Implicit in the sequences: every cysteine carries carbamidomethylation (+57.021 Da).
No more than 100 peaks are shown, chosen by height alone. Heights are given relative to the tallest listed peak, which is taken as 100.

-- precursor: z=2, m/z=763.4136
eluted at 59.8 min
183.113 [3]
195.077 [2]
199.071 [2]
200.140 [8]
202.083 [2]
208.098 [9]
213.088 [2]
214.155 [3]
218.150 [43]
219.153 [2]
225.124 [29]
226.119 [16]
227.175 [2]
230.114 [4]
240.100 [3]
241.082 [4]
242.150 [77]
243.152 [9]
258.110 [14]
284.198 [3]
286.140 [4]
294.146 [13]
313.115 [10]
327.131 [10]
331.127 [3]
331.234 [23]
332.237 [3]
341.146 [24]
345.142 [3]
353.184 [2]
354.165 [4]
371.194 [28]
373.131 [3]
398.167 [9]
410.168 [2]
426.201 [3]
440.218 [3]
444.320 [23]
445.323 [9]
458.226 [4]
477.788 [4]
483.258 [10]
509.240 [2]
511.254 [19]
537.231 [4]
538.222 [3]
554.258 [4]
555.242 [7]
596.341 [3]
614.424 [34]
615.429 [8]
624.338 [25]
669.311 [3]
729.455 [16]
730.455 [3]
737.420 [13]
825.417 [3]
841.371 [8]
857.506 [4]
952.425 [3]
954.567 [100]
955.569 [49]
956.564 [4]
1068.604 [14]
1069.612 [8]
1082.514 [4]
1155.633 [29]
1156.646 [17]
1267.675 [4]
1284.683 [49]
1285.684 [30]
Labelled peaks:
* 218.150 = y2 +AK
* 331.234 = y3 +I
* 444.320 = y4 +I
* 614.424 = y6 +GI
* 729.455 = y7 +D
* 857.506 = y8 +Q
* 954.567 = y9 +P
* 477.788 = y9^2
* 1068.604 = y10 +N
* 1155.633 = y11 +S
* 1284.683 = y12 +E
* 242.150 = b2 +LQ
* 371.194 = b3 +E
* 458.226 = b4 +S
* 669.311 = b6 +NP
* 1082.514 = b10
* 200.140 = y2-H2O
* 1267.675 = y12-NH3
* 225.124 = b2-NH3
* 353.184 = b3-H2O
* 354.165 = b3-NH3
* 440.218 = b4-H2O
* 554.258 = b5-H2O
* 555.242 = b5-NH3
* 214.155 = a2
* 202.083 = internal SN
* 226.119 = internal PQ
* 227.175 = internal II
* 230.114 = internal QE-CO
* 240.100 = internal QE-H2O
* 258.110 = internal QE
* 284.198 = internal GII
* 286.140 = internal DGI
* 313.115 = internal ESN-H2O
* 327.131 = internal QES-H2O
* 331.127 = internal ESN
* 341.146 = internal PQD
* 345.142 = internal QES
* 398.167 = internal PQDG
* 511.254 = internal PQDGI
* 624.338 = internal PQDGII
* 219.153 = y2 iso1
* 243.152 = b2 iso1
* 332.237 = y3 iso1
* 445.323 = y4 iso1
* 615.429 = y6 iso1
* 730.455 = y7 iso1
* 955.569 = y9 iso1
* 956.564 = y9 iso2
* 1069.612 = y10 iso1
* 1156.646 = y11 iso1
* 1285.684 = y12 iso1
Assignment: LQESNPQDGIIIAK (prob. 99%)
Modified residues: none | Monoisotopic mass: 1524.8148 Da | Precursor mass error: -1.4 ppm | Bond coverage: 10 of 13 | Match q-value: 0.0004 | From protein: Thioredoxin domain-containing protein (THAPSDRAFT_18503, B8C7E0) | Position in protein: 50-63 | Neutral mass: 1524.813 Da | Order not fixed by the main ion series: L1-Q2, G9-I10, A13-K14

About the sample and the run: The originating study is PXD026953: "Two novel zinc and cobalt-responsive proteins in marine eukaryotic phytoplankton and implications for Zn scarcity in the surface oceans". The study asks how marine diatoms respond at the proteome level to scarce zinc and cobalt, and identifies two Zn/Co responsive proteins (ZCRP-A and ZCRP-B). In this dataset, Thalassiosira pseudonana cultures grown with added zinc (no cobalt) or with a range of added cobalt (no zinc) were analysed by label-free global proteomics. Enzyme: trypsin. Instrument used: Q Exactive.